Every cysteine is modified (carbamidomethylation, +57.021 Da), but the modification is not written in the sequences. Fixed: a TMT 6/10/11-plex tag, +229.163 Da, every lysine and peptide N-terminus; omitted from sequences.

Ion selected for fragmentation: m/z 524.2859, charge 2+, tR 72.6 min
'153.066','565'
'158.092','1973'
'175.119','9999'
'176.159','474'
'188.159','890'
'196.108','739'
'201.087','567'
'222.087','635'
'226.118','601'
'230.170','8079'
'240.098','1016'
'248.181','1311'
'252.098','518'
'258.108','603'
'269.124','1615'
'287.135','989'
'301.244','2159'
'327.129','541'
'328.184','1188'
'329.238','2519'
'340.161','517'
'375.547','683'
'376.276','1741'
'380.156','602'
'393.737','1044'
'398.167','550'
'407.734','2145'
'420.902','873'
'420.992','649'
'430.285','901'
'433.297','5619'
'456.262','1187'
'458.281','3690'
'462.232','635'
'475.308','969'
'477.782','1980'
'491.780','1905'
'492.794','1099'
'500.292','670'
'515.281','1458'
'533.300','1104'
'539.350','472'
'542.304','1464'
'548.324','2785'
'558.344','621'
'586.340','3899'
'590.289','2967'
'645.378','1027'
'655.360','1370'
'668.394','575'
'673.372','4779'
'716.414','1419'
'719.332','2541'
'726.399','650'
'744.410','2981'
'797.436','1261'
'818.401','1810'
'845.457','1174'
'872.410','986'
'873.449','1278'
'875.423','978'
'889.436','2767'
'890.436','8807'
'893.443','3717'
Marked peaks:
175.119	y1
462.232	y4
590.289	y5
719.332	y6
329.238	b1
458.281	b2
586.340	b3
673.372	b4
744.410	b5
873.449	b6
158.092	y1-NH3
287.135	y2-NH3
655.360	b4-H2O
726.399	b5-H2O
301.244	a1
430.285	a2
558.344	a3
645.378	a4
716.414	a5
845.457	a6
515.281	p-H2O++
230.170	cleaved tag
Best hit: VEQSAER [very strong]
Calculated mass: 1046.5559 Da
Intensity explained: 49%
Cleavages seen: 6 of 6
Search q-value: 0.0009

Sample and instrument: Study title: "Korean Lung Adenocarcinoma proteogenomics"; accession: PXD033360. The sample originates from Homo sapiens. Conditions of this sample: material: lung tissue; clinical group: never-smoker lung adenocarcinoma without EGFR or ALK alteration; extract: tryptic peptides, high-pH reversed-phase fraction, global proteome; fraction: 11. Cleaved with trypsin. Instrument = Q Exactive; fragmentation = HCD.